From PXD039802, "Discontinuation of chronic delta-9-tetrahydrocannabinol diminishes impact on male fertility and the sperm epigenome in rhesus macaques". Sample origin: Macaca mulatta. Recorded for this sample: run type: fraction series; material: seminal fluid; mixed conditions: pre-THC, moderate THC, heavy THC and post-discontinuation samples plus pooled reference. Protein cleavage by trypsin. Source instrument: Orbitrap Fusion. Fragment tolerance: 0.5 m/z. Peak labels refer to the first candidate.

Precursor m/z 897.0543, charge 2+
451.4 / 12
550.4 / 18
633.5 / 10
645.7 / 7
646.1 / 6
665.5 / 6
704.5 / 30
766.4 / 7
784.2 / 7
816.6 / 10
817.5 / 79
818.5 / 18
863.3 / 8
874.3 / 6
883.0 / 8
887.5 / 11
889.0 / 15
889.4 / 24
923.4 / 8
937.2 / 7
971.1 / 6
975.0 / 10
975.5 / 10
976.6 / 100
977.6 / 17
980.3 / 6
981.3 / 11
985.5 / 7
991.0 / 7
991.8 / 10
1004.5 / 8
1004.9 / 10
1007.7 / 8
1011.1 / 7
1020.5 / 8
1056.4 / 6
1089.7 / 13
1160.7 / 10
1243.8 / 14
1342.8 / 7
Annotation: 451.4 (y1 +K(tmtpro)), 550.4 (y2 +V), 665.5 (y3 +D), 766.4 (y4 +T), 976.6 (y6 +PL), 1089.7 (y7 +I), 1160.7 (y8 +A), 633.5 (b3 +(tmtpro)-NTL), 704.5 (b4 +A), 817.5 (b5 +I), 1243.8 (b9), 1342.8 (b10 +V), 818.5 (b5 iso1), 977.6 (y6 iso1)
Best candidate: (tmtpro)-NTLAIPLTDVK(tmtpro)
Conf.: confident, 99%
Could also be: none in contention
Chemical formula: C69[13C]14H143N15[15N]4O23
Calculated mass: 1792.0955 Da
Mass error: -0.8 ppm
Bond coverage: 7 of 10
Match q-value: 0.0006
Neutral mass: 1792.094 Da